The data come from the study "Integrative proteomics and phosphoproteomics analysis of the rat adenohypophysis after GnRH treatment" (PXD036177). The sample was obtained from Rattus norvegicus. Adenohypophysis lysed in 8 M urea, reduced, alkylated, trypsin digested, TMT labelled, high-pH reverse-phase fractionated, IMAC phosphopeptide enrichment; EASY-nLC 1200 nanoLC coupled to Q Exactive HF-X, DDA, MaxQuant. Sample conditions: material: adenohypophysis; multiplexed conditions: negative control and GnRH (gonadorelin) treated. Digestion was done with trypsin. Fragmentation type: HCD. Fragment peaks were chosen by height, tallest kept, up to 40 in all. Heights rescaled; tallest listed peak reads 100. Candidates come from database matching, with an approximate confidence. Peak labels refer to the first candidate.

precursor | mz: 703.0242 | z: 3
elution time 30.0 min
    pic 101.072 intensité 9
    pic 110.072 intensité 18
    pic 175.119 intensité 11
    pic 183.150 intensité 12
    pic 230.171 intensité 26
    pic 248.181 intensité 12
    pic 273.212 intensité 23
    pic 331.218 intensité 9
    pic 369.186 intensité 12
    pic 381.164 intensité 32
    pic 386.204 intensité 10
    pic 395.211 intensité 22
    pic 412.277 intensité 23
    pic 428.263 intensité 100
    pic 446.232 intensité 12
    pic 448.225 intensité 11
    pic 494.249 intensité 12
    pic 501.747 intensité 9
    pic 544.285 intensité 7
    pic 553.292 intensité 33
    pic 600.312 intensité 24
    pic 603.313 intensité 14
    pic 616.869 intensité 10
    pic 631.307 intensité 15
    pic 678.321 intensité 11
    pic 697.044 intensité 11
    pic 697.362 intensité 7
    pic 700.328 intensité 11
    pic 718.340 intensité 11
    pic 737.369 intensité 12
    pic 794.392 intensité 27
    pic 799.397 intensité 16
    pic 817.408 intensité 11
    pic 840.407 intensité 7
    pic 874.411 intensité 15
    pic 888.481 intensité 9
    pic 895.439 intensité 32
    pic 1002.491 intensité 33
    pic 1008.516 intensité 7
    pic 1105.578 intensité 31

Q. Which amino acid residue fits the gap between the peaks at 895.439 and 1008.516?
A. It works out to 113.077, which fits leucine or isoleucine (L/I) (residue mass 113.084).

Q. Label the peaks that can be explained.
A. 101.07 [Q immonium] | 110.07 [H immonium] | 175.12 [y1] | 230.17 [tag ion] | 369.19 [y7^2] | 381.16 [b1] | 428.26 [y4] | 448.23 [y9^2] | 494.25 [b2] | 501.75 [b7^2] | 544.29 [y11-18^2] | 553.29 [y11^2] | 600.31 [y6] | 603.31 [a3] | 631.31 [b3] | 700.33 [b4-18] | 718.34 [b4] | 737.37 [y7] | 794.39 [y8] | 799.40 [b5-18] | 817.41 [b5] | 840.41 [b14^2] | 895.44 [y9] | 1002.49 [b7] | 1008.52 [y10] | 1105.58 [y11]

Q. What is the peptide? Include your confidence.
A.
- (tmt)-C(triox)LHSVGQPLTGHGDPVGR (confidence 0.90)